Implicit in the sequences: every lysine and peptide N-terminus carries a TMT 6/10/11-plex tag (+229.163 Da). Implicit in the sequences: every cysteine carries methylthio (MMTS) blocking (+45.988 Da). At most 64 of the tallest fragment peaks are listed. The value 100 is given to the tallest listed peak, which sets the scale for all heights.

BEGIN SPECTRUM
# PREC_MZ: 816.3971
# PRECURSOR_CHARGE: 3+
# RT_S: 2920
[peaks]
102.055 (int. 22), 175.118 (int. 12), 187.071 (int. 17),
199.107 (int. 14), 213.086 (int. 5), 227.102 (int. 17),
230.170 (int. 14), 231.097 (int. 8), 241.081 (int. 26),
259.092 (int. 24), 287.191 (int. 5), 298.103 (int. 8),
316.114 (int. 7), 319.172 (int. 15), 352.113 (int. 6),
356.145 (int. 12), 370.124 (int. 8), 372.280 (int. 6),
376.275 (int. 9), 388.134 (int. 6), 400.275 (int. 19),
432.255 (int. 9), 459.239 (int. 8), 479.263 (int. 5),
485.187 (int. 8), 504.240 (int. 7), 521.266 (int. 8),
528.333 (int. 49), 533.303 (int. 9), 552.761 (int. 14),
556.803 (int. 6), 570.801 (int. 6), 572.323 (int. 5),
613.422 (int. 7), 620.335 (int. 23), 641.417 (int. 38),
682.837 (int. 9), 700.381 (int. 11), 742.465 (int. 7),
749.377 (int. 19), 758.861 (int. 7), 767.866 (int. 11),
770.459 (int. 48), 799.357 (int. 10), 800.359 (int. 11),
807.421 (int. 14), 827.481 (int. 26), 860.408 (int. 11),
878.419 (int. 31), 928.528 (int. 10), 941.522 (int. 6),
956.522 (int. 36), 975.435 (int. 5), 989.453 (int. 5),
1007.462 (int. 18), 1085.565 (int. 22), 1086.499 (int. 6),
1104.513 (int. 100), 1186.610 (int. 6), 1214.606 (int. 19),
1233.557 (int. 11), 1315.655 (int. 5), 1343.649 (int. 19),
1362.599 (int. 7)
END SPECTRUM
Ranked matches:
1) GIQLEGEEEEPEEESTLGSR	confident
Elemental formula: C98[13C]4H164N25[15N]O43
Monoisotopic mass: 2446.1550 Da
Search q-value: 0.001
Source protein: Ryanodine receptor 1 (Ryr1, E9PZQ0)
Position in protein: 2044-2063
Cleavage: one end was not made by the enzyme
Stretches of unproven order: G18-S19
Ion assignments: y10 (1104.513); b3 (528.333); b5 (770.459); b4 (641.417); b7 (956.522); y8 (878.419); internal EE-H2O (241.081); b6 (827.481); internal EE (259.092); y6 (620.335); b8 (1085.565); immonium E (102.055); b10 (1343.649); b9 (1214.606); y7 (749.377); b2 (400.275); y9 (1007.462); internal EG (187.071); internal EP (227.102); y3 (319.172); y10++ (552.761); internal EP-CO (199.107); whole tag (230.170); y1 (175.118); internal EEP (356.145); y8-H2O (860.408); y11 (1233.557); a7 (928.528); y4 (432.255); y5 (533.303); internal EGE-H2O (298.103); internal EEEP (485.187); internal EE-CO (231.097); internal EEE-H2O (370.124); a5 (742.465); internal EGE (316.114); y12 (1362.599); a4 (613.422); y9++ (504.240); a2 (372.280); internal EEE (388.134); y10-H2O (1086.499); a9 (1186.610); b1 (287.191); y9-H2O (989.453); a10 (1315.655)

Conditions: Sample source (organism): Mus musculus. Sample conditions: strain: C57BL/6J; material: quadriceps muscle; extract: TiO2 phosphopeptide enrichment (acetyl-lysine flow-through); sex: female; mixed groups: young, aged, aged + Corylin, pooled reference. Protease: trypsin. MS used: Orbitrap Fusion Lumos.